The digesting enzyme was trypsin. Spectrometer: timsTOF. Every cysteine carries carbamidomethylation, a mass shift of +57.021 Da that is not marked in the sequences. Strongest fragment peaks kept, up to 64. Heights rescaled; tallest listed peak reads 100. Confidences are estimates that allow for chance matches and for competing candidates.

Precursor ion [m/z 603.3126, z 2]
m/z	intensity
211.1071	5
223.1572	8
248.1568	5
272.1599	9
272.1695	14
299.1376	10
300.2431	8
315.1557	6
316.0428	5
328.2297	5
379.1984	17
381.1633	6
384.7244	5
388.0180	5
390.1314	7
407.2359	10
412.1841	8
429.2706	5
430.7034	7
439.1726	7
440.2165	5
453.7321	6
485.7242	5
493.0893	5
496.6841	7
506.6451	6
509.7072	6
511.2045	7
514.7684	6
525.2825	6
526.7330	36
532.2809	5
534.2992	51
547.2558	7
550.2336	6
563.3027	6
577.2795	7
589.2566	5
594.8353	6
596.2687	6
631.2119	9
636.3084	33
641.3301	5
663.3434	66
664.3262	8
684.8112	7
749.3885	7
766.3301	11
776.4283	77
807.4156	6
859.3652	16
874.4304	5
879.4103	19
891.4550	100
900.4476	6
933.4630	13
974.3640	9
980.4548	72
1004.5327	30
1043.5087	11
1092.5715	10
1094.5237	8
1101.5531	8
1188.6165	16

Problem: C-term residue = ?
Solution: Arginine [R].

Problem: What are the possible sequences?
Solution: NSIDLEYVPR
P(correct): 99%

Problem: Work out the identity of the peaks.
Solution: 891.4550 [y7]; 776.4283 [y6]; 663.3434 [y5]; 534.2992 [y4]; 1004.5327 [y8]; 272.1695 [y2]; 412.1841 [b4-H2O]; 874.4304 [y7-NH3]

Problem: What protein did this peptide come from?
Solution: Leucine rich repeat and Ig domain containing 2 (LINGO2, A0AAA9SHP1), residues 575 to 584.

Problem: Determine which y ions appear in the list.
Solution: y2, y4, y5, y6, y7 and y8.